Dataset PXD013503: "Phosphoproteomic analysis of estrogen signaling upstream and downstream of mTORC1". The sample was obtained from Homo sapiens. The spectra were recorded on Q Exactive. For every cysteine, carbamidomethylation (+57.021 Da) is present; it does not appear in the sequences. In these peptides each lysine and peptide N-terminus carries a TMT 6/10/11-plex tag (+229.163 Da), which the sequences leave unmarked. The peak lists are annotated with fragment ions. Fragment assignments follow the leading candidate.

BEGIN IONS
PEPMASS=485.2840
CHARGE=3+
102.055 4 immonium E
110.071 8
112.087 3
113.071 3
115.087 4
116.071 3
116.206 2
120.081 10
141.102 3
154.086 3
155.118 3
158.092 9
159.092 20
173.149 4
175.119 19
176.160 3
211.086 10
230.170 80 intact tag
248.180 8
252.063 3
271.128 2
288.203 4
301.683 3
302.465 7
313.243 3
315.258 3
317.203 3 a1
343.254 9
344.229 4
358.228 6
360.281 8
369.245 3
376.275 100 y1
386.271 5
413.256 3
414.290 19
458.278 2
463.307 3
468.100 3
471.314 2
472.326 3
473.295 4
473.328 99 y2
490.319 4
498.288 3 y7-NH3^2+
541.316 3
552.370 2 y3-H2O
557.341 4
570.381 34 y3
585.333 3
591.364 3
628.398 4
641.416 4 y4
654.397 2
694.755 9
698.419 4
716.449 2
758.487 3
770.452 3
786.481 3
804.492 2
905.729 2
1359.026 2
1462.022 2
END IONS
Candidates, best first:
- DPELEAPPK: high, 90%
Share of listed intensity explained: 55%